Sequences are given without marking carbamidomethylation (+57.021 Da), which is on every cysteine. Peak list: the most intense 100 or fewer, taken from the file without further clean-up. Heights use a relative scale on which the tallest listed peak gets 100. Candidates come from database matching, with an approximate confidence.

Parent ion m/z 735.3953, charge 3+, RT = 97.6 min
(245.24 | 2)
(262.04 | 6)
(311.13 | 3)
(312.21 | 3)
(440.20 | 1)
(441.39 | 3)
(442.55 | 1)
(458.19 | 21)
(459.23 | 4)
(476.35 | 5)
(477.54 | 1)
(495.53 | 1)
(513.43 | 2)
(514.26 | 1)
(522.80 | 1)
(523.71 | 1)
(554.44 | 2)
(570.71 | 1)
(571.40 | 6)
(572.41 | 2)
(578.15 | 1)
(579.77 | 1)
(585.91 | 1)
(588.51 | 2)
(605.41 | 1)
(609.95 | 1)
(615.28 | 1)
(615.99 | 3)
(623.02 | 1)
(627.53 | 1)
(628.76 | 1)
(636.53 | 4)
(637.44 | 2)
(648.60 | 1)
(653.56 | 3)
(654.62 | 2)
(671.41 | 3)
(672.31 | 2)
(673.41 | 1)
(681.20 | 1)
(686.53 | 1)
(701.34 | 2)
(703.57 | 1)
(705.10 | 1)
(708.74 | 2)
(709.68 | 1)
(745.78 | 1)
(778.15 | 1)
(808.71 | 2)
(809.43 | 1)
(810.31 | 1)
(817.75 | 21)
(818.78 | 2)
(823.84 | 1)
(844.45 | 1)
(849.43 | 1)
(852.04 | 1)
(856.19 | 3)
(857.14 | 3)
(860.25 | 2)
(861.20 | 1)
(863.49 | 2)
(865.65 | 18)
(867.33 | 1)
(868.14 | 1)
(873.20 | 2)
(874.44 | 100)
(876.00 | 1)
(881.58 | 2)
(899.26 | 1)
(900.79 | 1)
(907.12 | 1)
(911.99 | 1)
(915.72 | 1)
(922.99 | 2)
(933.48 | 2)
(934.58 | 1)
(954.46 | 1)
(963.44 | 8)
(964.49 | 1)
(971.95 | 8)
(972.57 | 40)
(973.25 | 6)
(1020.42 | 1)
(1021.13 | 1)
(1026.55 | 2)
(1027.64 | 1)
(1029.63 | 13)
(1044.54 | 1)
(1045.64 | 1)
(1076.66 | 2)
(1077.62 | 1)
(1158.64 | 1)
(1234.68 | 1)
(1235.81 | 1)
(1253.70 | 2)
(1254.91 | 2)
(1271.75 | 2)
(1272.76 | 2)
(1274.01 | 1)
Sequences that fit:
1. EQRVGTPLYNIKAYLPVNE (0.99)
PTMs: none | Molecular formula: C100H158N26O30 | Error: +0.2 ppm | Backbone bonds with an ion: 5 of 18 | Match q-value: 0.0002 | Protein match: Elongation factor 2 (eft201, O14460) | Residues: 758-776 | Species: Schizosaccharomyces pombe | Precursor neutral mass: 2203.164 Da | Residues whose order the peaks leave open: E1-T6, P7-I11, K12-Y14, P16-V17, N18-E19
Ions assigned: y2 262.04, y4 458.19, y4 isotope 459.23, y5 571.40, y5 isotope 572.41, b11++ 636.53, b6 671.41, b6 isotope 672.31, b14++ 817.75, b15++ 874.44, b17++ 971.95, b11 1271.75

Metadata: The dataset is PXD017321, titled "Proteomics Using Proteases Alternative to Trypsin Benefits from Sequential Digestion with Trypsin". Species sampled: Schizosaccharomyces pombe OY26. Recorded for this sample: strain: oy26; material: whole cell lysate; extract: in-gel digest with GluC. Enzyme: Glu-C. The peptide ions were fragmented by CID; the mass spectrometer was LTQ Orbitrap Elite. The fragment scans are low resolution (about ±0.5 m/z).